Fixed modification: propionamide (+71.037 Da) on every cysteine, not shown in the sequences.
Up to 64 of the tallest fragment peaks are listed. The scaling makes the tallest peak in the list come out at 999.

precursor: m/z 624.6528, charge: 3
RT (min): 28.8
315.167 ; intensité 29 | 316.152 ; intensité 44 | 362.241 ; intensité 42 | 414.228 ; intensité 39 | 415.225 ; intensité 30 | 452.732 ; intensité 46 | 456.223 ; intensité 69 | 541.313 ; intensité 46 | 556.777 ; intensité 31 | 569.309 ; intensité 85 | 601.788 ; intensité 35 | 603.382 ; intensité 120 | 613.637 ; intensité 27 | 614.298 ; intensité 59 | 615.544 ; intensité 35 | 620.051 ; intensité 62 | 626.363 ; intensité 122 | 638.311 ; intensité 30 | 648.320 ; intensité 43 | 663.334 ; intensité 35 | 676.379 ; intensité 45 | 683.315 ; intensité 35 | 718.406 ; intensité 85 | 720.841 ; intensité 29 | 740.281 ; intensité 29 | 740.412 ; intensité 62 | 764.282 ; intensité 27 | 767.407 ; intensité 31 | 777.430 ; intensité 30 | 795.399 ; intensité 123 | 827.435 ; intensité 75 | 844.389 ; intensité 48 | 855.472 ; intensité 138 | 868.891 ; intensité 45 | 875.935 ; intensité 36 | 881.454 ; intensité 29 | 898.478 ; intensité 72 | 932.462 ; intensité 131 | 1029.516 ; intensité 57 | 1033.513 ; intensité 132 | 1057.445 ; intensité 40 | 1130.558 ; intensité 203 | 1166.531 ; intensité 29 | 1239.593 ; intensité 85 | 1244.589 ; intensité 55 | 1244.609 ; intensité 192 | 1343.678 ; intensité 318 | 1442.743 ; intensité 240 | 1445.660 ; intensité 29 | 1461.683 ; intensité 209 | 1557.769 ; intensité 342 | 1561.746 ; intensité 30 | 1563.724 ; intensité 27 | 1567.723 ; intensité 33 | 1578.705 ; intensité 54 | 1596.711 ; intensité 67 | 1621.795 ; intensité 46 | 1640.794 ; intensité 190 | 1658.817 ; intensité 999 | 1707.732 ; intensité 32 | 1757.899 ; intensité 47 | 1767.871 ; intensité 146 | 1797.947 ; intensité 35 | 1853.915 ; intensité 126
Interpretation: NVTDVVNTCHDAGISKK
Probability: 99%
Theoretical neutral mass: 1870.9207 Da
Intensity explained: 54%
Bond coverage: 12 of 16
Residues whose order the peaks leave open: A12-I14, S15-K17
Fragment annotation:
y3: 362.24
y6: 603.38
y7: 718.41
y8: 855.47
y9: 1029.52
y10: 1130.56
y11: 1244.61
y12: 1343.68
y13: 1442.74
y14: 1557.77
y15: 1658.82
y16: 1757.90
b3: 315.17
y10-18^2: 556.78
y11-17^2: 614.30
y12-18^2: 663.33
y15-18: 1640.79
internal VTD: 316.15

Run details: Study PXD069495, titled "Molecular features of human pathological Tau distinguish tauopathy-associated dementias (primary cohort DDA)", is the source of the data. Sample organism: Homo sapiens. Sample details: material: cerebral cortex; clinical group: chronic traumatic encephalopathy; extract: sarkosyl-insoluble fraction. Proteins were proteolysed with trypsin. Note that the instrument was timsTOF Pro.